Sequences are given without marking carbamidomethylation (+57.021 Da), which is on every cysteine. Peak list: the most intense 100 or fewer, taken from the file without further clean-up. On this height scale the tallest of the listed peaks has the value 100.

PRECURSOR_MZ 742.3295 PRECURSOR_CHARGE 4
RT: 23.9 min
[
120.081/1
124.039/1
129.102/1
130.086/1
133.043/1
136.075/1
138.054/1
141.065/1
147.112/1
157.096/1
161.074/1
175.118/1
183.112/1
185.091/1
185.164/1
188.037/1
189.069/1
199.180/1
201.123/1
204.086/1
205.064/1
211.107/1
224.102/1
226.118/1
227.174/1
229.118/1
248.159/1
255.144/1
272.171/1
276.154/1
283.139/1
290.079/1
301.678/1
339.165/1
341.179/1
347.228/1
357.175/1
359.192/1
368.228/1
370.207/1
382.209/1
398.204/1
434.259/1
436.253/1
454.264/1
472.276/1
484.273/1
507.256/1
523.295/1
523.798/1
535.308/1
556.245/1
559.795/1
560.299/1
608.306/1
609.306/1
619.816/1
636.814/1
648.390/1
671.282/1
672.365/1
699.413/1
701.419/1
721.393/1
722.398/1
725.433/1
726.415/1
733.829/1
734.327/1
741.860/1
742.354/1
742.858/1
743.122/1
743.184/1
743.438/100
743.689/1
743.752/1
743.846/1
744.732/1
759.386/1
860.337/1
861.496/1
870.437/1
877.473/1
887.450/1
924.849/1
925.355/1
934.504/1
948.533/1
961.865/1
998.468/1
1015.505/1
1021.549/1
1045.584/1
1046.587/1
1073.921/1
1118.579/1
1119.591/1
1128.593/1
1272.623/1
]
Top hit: MMCQDHSCKPGQVCEPSGGVLTCVTK
Confidence: highly likely
Error: +6.9 ppm; Bonds covered: 12 of 25; Observed mass: 2965.289 Da; Cleavage: one end was not made by the enzyme
Annotated peaks:
129.102	y1-H2O
130.086	y1-NH3
133.043	Imm-C(cam)
147.112	y1
248.159	y2
347.228	y3
507.256	y4
559.795	y11++
560.299	y11++ M+1
608.306	y5
609.306	y5 M+1
721.393	y6
722.398	y6 M+1
860.337	b14++
877.473	y8
924.849	b15++
925.355	b15++ M+1
934.504	y9
1021.549	y10
1073.921	b19++
1118.579	y11
1119.591	y11 M+1

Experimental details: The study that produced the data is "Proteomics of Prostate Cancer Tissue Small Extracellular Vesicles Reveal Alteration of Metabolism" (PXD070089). Organism(s): Mus musculus. The sample: material: prostate tissue small extracellular vesicles; extract: ultracentrifugation with iodixanol density cushion. Protease for the digest: trypsin. Mass spectrometer: Q Exactive HF. Fragmentation method: HCD.